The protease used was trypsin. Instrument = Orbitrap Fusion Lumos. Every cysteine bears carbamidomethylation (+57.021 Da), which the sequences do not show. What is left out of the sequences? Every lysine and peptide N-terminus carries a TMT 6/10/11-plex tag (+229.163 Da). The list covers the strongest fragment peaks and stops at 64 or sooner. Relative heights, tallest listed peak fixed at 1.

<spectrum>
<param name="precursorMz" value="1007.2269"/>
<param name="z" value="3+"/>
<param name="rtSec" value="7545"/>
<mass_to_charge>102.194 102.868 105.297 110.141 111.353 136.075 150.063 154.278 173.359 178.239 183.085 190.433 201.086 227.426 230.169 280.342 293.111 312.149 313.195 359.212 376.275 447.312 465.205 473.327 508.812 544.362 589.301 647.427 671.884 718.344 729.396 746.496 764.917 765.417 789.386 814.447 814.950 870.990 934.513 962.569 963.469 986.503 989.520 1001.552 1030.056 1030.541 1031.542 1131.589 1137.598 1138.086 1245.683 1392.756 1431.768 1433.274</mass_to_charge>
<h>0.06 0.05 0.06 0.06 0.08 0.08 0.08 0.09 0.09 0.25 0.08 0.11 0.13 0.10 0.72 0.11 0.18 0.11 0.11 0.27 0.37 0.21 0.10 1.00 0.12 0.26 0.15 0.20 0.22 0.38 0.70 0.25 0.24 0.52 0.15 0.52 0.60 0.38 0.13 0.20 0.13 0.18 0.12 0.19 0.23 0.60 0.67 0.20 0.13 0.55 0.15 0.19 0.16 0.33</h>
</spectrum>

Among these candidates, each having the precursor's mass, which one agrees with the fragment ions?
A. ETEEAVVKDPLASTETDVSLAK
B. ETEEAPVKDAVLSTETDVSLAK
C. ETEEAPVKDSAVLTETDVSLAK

Selected: B, ETEEAPVKDAVLSTETDVSLAK.

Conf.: confident
Annotated peaks:
ion	m/z
whole tag	230.169
b1	359.212
y1	376.275
y2	447.312
b3	589.301
y4	647.427
b8^2	671.884
b4	718.344
b9^2	729.396
y5	746.496
b10^2	764.917
b5	789.386
b11^2	814.447
b11^2 13C	814.950
b12^2	870.990
y7	962.569
parent-17^3	1001.552
b17^2	1137.598